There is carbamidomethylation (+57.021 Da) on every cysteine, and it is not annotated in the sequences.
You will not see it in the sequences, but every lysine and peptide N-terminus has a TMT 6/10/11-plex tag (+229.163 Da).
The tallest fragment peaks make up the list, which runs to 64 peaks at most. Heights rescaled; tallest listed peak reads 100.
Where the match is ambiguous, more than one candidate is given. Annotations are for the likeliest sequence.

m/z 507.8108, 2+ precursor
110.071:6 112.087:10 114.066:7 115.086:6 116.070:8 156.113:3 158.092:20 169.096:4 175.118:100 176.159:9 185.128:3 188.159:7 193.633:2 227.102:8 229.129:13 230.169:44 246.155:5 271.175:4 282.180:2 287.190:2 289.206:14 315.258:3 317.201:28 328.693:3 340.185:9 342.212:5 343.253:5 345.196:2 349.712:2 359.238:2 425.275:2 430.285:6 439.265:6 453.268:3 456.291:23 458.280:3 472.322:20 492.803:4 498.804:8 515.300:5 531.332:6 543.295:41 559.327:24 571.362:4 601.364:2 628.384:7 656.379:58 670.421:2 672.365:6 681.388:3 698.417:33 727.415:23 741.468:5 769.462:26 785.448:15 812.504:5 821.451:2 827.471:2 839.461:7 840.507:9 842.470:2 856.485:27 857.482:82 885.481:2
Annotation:
| m/z | ion |
|---|---|
| 175.118 | y1 +R |
| 246.155 | y2 +A |
| 359.238 | y3 +L |
| 472.322 | y4 +L |
| 601.364 | y5 +E |
| 698.417 | y6 +P |
| 349.712 | y6(2+) |
| 317.201 | b1 +S |
| 543.295 | b3 +PE |
| 656.379 | b4 +L |
| 769.462 | b5 +L |
| 840.507 | b6 +A |
| 158.092 | y1-NH3 |
| 229.129 | y2-NH3 |
| 342.212 | y3-NH3 |
| 681.388 | y6-NH3 |
| 289.206 | a1 |
| 515.300 | a3 |
| 628.384 | a4 |
| 741.468 | a5 |
| 812.504 | a6 |
| 498.804 | parent-H2O(2+) |
| 185.128 | int(LA) |
| 227.102 | int(PE) |
| 340.185 | int(PEL) |
| 453.268 | int(PELL) |
| 112.087 | immonium R-NH3 |
| 230.169 | cleaved tag |
Candidate peptides: {"SPELLAR": "99%"}
Mods: only the fixed ones
Molecular formula: C42[13C]4H80N11[15N]O13
Calculated monoisotopic mass: 1013.6072 Da
Explained intensity: 60%
Backbone bonds with an ion: 6 of 6
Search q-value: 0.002
Protein: Cullin-1 (NEMVEDRAFT_v1g189228, A7SFF7)
Order not shown by the fragments: none

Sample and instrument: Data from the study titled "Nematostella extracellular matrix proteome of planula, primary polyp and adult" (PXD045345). The sample comes from Nematostella vectensis. Recorded for this sample: material: decellularized mesoglea (extracellular matrix). The protein sample was treated with trypsin for digestion. Recorded on Q Exactive.